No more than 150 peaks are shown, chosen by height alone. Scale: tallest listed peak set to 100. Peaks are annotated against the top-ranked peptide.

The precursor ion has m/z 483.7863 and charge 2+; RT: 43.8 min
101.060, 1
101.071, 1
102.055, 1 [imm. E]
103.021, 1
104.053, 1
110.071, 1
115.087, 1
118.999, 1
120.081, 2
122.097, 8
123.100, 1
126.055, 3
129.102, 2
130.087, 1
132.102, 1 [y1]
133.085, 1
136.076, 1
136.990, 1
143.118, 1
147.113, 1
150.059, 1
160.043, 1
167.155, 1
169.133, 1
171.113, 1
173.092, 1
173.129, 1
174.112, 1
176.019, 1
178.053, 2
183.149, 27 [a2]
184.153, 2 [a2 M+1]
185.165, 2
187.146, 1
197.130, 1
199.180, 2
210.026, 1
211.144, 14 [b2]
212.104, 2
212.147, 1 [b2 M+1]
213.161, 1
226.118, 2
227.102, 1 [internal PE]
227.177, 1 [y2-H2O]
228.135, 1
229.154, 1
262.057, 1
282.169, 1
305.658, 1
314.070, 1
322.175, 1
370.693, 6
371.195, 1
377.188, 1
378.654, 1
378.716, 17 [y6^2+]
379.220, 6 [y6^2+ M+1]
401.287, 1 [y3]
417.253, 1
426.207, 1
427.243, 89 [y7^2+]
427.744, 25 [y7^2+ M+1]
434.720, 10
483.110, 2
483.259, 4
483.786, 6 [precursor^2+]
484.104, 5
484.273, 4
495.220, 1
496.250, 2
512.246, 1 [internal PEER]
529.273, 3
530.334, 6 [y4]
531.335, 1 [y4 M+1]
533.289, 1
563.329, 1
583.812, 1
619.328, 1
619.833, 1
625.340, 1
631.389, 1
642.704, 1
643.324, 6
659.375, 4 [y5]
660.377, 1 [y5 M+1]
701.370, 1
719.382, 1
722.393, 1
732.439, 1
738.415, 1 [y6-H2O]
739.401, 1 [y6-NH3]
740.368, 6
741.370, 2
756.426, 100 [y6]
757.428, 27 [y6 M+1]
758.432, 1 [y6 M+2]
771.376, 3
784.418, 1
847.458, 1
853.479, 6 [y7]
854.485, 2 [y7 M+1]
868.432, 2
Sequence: LPPEERLI (high, 99%)
Intensity explained: 75%; Backbone bonds with an ion: 6 of 7; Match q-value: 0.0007; Source protein: Protein crumbs homolog 3 (CRB3, Q9BUF7); Measured neutral mass: 965.558 Da

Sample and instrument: Biological source: Homo sapiens. Sample conditions: genotype: PCSK1 and PCSK2 double knockout. Proteins were proteolysed with trypsin. MS/MS acquired on Orbitrap Exploris 480.